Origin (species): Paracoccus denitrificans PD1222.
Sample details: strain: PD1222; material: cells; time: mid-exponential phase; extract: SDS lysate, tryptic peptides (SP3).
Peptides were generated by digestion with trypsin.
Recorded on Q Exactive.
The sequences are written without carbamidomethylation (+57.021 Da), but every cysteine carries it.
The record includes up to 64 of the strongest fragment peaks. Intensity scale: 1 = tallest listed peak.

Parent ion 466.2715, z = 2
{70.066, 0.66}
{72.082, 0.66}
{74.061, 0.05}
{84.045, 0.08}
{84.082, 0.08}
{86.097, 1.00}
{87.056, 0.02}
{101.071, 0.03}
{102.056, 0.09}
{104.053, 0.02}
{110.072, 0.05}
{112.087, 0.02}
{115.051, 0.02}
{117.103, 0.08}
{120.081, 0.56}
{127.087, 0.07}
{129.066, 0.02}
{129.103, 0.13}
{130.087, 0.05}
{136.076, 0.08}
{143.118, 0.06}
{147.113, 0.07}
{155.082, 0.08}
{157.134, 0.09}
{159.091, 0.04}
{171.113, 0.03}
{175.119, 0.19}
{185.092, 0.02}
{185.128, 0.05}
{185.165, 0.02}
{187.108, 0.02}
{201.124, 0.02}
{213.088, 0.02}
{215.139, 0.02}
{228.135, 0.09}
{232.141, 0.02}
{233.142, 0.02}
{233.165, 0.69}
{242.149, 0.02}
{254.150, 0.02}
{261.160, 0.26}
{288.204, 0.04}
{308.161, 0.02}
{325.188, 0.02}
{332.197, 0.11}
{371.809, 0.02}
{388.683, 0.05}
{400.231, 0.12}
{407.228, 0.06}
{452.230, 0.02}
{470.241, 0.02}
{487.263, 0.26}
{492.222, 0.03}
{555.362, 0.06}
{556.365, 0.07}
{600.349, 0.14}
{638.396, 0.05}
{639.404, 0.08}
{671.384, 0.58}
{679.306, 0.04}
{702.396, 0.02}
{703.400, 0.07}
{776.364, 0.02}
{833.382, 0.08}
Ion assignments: 70.066 = immonium P; 86.097 = immonium L/I; 101.071 = int AG-CO; 112.087 = immonium R-NH3; 120.081 = immonium F; 129.066 = int AG; 157.134 = int IA-CO; 175.119 = y1; 185.092 = int SP; 185.128 = int IA; 201.124 = int IS; 232.141 = y2; 233.165 = a2; 261.160 = b2; 332.197 = b3; 400.231 = y4; 470.241 = y5-NH3; 487.263 = y5; 600.349 = y6; 671.384 = y7
Call: FIAISPAGR [confident, 99%]
PTMs: none
Calculated monoisotopic mass: 930.5287 Da
Precursor mass error: -0.3 ppm
Backbone bonds with an ion: 6 of 8
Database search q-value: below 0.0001
Protein match: Transcriptional regulator, MarR family (Pden_2588, A1B581)
Position in protein: 107-115
Species: Paracoccus denitrificans
Precursor neutral mass: 930.528 Da
Stretches of unproven order: F1-I2, P6-A7